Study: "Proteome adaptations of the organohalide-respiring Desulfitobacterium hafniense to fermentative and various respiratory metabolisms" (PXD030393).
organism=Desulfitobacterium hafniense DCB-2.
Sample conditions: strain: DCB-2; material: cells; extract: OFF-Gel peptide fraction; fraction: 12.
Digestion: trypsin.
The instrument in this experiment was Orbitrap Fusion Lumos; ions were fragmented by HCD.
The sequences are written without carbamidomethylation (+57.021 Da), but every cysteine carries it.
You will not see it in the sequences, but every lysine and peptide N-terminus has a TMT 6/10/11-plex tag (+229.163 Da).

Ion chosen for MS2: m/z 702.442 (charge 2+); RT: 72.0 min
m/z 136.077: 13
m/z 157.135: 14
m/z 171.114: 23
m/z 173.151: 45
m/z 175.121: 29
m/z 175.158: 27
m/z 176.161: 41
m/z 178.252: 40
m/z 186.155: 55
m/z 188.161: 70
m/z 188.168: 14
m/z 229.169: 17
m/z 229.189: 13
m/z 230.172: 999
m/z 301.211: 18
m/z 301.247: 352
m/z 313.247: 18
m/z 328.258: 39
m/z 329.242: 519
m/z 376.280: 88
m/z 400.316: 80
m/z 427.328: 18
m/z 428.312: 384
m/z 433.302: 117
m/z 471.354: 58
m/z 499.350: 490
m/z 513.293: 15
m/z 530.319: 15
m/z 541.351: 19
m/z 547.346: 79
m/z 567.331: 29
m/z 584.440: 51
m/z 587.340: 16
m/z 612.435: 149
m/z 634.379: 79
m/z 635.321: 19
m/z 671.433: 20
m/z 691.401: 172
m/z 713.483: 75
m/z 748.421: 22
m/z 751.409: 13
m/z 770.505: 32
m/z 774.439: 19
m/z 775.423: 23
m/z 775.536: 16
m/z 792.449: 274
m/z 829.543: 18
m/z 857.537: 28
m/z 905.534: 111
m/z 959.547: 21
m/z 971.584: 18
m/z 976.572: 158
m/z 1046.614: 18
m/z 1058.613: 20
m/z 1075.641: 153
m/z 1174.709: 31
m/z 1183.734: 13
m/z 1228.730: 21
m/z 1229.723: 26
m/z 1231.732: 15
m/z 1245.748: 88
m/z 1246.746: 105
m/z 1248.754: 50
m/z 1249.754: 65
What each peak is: 376.280 (y1 +K); 433.302 (y2 +G); 547.346 (y3 +N); 634.379 (y4 +S); 691.401 (y5 +G); 792.449 (y6 +T); 905.534 (y7 +I); 976.572 (y8 +A); 1075.641 (y9 +V); 329.242 (b1 +V); 428.312 (b2 +V); 499.350 (b3 +A); 612.435 (b4 +I); 713.483 (b5 +T); 770.505 (b6 +G); 857.537 (b7 +S); 971.584 (b8 +N); 530.319 (y3-NH3); 774.439 (y6-H2O); 775.423 (y6-NH3); 959.547 (y8-NH3); 1058.613 (y9-NH3); 301.247 (a1); 400.316 (a2); 471.354 (a3); 584.440 (a4); 829.543 (a7); 171.114 (VA internal); 230.172 (whole tag)
Likeliest peptide: VVAITGSNGK, confident, 99%
Chemical formula: C56[13C]8H112N14[15N]2O18 | Matched intensity: 81% | Cleavages seen: 9 of 9 | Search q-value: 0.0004